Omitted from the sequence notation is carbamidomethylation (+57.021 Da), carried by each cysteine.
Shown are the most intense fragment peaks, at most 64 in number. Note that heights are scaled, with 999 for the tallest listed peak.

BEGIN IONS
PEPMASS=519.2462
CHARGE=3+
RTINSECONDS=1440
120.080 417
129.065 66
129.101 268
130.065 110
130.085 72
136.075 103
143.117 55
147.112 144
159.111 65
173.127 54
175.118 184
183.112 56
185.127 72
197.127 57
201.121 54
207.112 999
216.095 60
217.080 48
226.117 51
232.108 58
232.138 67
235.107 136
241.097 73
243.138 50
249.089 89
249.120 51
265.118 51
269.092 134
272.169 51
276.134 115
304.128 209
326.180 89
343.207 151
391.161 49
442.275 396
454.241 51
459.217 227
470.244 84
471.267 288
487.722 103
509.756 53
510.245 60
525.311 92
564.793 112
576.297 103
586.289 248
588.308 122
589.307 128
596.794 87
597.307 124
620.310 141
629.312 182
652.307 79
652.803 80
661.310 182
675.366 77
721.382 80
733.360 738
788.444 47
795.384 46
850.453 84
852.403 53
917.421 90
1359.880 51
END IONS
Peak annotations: 175.118 is y1 | 232.138 is y2 | 442.275 is y4 | 589.307 is y5 | 596.794 is y10²⁺ | 661.310 is y11²⁺ | 235.107 is b2 | 525.311 is y5-CH4SO | 564.793 is y10-CH4SO²⁺ | 629.312 is y11-CH4SO²⁺ | 652.307 is y11-H2O²⁺ | 652.803 is y11-NH3²⁺ | 207.112 is a2 | 120.080 is F immonium
Rank 1: SFEM(ox)DVNKM(ox)PLGR
P(correct): 99%
Share of listed intensity explained: 37%; Bond coverage: 6 of 12; Organism: Caenorhabditis elegans; Precursor neutral mass: 1554.717 Da; Order taken from the database: S1-F2, M4-K8, P10-L11

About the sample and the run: Origin (species): Caenorhabditis elegans. Conditions of this sample: material: embryos; treatment: heat stress (26 °C); extract: GFP-Trap immunoprecipitation. Cleaved with trypsin. The peptide ions were fragmented by HCD; the mass spectrometer was Orbitrap Exploris 480.